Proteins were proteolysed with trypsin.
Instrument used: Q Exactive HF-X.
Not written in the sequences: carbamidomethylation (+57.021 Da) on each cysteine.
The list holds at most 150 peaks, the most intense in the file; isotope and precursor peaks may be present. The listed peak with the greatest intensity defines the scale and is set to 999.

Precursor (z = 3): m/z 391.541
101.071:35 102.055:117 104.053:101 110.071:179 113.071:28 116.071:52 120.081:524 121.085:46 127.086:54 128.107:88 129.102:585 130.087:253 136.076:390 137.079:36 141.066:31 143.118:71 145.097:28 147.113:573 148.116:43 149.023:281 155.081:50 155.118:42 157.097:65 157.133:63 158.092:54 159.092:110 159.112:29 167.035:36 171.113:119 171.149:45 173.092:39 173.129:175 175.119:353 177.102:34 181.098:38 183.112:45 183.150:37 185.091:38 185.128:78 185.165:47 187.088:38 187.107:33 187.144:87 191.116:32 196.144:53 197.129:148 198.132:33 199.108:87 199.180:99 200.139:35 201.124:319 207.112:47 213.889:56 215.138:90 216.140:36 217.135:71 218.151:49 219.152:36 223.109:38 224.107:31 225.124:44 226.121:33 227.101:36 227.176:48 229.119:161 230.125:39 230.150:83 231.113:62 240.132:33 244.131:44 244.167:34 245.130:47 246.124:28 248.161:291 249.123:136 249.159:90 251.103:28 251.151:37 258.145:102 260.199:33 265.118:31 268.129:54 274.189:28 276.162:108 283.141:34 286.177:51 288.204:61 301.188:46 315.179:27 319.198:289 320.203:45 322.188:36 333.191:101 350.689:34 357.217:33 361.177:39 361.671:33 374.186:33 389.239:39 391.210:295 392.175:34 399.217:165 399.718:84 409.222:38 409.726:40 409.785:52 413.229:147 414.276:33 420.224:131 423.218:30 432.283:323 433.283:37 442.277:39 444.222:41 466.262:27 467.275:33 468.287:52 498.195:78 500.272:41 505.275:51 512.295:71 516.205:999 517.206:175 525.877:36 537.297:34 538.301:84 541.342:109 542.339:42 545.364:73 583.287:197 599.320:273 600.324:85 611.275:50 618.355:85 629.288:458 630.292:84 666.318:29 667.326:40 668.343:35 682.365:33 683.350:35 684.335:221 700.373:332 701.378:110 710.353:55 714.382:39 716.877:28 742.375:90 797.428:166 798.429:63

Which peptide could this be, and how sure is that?
VEFPTSVHTR
Conf.: confident

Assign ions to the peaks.
175.119 is y(1), 276.162 is y(2), 413.229 is y(3), 512.295 is y(4), 599.320 is y(5), 700.373 is y(6), 350.689 is y(6)^2, 797.428 is y(7), 399.217 is y(7)^2, 229.119 is b(2), 158.092 is y(1)-NH3, 682.365 is y(6)-H2O, 683.350 is y(6)-NH3, 742.375 is b(7)-H2O, 201.124 is a(2), 102.055 is Imm-E, 110.071 is Imm-H, 120.081 is Imm-F, 121.085 is Imm-F iso1, 399.718 is y(7)^2 iso1, 600.324 is y(5) iso1, 701.378 is y(6) iso1, 798.429 is y(7) iso1
Apparently also in the isolation window: ERDDIILATK (3+), giving 147.113 is y(1), 248.161 is y(2), 319.198 is y(3), 432.283 is y(4), 516.205 is b(4), 545.364 is y(5), 629.288 is b(5)